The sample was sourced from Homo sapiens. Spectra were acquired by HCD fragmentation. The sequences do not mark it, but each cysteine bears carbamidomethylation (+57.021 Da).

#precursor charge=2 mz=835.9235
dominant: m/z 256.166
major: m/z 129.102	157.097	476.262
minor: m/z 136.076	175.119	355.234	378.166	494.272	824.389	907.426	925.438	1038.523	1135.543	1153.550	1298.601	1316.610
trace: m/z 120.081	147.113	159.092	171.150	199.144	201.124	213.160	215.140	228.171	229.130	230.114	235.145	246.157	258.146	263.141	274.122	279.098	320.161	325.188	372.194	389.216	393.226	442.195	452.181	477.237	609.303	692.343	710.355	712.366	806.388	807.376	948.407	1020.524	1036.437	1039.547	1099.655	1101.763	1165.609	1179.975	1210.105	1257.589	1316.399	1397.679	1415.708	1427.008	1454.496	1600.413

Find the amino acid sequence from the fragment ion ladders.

With a charge of 2+, the precursor at m/z 835.9235 amounts to 1669.832 Da as a neutral molecule.

Reading the y ions from the C-terminus, with water plus a proton (19.018) as the start:
y1 175.119: +156.101 = R
y2 246.157: +71.038 = A
y3 393.226: +147.069 = F
y4 494.272: +101.046 = T
y5 609.303: +115.031 = D
y6 710.355: +101.052 = T
y7 824.389: +114.034 = N
y8 925.438: +101.049 = T
y9 1038.523: +113.085 = L/I
y10 1153.550: +115.027 = D
y11 1316.610: +163.060 = Y
From the last y ion up to MH+: 354.23 = an unread stretch

b series, read from the N-terminus, starting from a proton (1.007):
b ion 157.097: +156.090 = maybe R, or G + V; order not shown
b ion 256.166: +99.069 = V
b ion 355.234: +99.068 = V

Sequence with mass gaps: (156.090 Da)VVYDLTNTDTFAR. Mass does not tell L from I, so L stands for either.

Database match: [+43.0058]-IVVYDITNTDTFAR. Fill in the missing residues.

156.090 Da is [+43.0058]-I, whose residues add up to 156.090.
Peptide mass: 1669.831 Da (calculated).

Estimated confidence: very strong, 99%
Explained peaks: 256.166 (b2) | 157.097 (b1) | 476.262 (y4-H2O) | 129.102 (a1) | 355.234 (b3) | 925.438 (y8) | 1316.610 (y11) | 1153.550 (y10) | 494.272 (y4) | 824.389 (y7) | 1038.523 (y9) | 378.166 (int(VYD)) | 136.076 (imm(Y)) | 175.119 (y1) | 907.426 (y8-H2O) | 1135.543 (y10-H2O) | 1298.601 (y11-H2O) | 477.237 (int(VVYD)) | 199.144 (int(VV)) | 120.081 (imm(F)) | 171.150 (int(VV-CO)) | 235.145 (int(VY-CO)) | 263.141 (int(VY)) | 692.343 (y6-H2O) | 710.355 (y6) | 393.226 (y3) | 246.157 (y2) | 279.098 (int(YD)) | 215.140 (int(IT)) | 806.388 (y7-H2O) | 609.303 (y5) | 229.130 (y2-NH3) | 1397.679 (y12-H2O) | 228.171 (a2) | 320.161 (int(TFA))